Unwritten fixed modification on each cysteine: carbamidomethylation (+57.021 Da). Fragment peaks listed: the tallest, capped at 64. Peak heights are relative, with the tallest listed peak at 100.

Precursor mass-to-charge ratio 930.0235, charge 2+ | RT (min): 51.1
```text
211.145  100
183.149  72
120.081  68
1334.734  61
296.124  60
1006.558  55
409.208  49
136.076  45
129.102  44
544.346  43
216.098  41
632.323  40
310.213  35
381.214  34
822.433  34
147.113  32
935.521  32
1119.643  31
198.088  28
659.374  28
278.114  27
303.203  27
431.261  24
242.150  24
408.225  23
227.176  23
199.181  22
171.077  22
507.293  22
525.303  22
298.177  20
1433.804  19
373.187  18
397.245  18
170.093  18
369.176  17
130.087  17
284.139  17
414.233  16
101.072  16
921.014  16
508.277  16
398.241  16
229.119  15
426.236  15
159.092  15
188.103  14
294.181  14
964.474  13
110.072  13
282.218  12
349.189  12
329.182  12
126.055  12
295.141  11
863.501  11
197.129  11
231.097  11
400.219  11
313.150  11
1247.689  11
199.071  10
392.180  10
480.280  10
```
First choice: QSPLVSQLALYDIQGVK [good, 90%]
Modified residues: none
Bonds covered: 13 of 16
Neutral mass: 1858.032 Da
Peak identities: 101.07: a1; 129.10: y1-H2O; 130.09: y1-NH3; 136.08: Imm-Y; 147.11: y1; 183.15: internal-PL-CO; 188.10: a2; 198.09: b2-H2O; 199.07: b2-NH3; 211.15: internal-PL; 216.10: b2; 229.12: internal-DI; 242.15: internal-QL; 295.14: b3-H2O; 296.12: b3-NH3; 298.18: internal-SPL; 303.20: y3; 310.21: internal-PLV; 313.15: b3; 329.18: internal-SQL; 392.18: internal-LYD; 397.25: internal-SPLV; 398.24: a4; 400.22: internal-SQLA; 408.23: b4-H2O; 409.21: b4-NH3; 414.23: y4-NH3; 426.24: b4; 431.26: y4; 507.29: b5-H2O; 508.28: b5-NH3; 525.30: b5; 544.35: y5; 659.37: y6; 822.43: y7; 921.01: parent-H2O++; 935.52: y8; 1006.56: y9; 1119.64: y10; 1334.73: y12; 1433.80: y13

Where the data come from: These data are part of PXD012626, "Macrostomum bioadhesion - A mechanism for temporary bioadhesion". The material is from Macrostomum lignano. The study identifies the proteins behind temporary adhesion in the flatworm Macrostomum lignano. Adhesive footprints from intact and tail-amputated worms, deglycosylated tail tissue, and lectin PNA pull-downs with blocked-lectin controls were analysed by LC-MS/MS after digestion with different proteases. Conditions of this sample: strain: DV1. Proteolytic enzyme: trypsin. MS2 spectra: HCD, acquired on Q Exactive.